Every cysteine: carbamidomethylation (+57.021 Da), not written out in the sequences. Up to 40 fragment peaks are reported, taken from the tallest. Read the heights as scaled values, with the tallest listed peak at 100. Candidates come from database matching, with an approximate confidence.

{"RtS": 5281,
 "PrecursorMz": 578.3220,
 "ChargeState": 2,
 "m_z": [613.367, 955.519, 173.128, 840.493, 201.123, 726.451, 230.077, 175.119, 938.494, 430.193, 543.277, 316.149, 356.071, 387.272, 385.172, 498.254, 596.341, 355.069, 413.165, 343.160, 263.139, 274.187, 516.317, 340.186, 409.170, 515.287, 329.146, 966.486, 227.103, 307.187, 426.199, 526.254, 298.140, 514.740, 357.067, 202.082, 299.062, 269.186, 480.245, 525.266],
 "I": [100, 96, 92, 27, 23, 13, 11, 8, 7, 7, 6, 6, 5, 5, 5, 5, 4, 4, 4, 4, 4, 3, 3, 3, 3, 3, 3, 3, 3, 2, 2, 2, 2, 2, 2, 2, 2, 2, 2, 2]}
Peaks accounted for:
175.12 → y1
274.19 → y2
387.27 → y3
516.32 → y4
613.37 → y5
307.19 → y5²⁺
726.45 → y6
840.49 → y7
955.52 → y8
201.12 → b2
316.15 → b3
430.19 → b4
543.28 → b5
596.34 → y5-NH3
938.49 → y8-NH3
298.14 → b3-H2O
413.17 → b4-NH3
525.27 → b5-H2O
526.25 → b5-NH3
173.13 → a2
202.08 → int DN-CO
227.10 → int PE
230.08 → int DN
329.15 → int VDN
340.19 → int LPE
343.16 → int DNL
Top candidate: TVDNLPEIVR (confidence 0.99)
Molecular formula: C50H86N14O17 | Monoisotopic mass: 1154.6295 Da | Explained intensity: 91% | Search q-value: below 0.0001 | Protein's organism: Aquifex aeolicus

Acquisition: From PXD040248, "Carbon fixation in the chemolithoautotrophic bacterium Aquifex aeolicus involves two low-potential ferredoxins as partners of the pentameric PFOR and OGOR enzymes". The material is from Aquifex aeolicus. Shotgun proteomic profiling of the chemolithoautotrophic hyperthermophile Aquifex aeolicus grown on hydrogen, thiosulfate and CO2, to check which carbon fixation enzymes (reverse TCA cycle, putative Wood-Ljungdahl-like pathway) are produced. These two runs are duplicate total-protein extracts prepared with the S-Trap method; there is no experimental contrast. Sample conditions: strain: VF5; material: cells; medium: SME mineral medium with thiosulfate under H2/CO2; time: late exponential phase; extract: total protein extract (5% SDS), S-Trap digestion. Enzyme used for proteolysis: trypsin. Acquisition details: instrument Q Exactive, fragmentation HCD.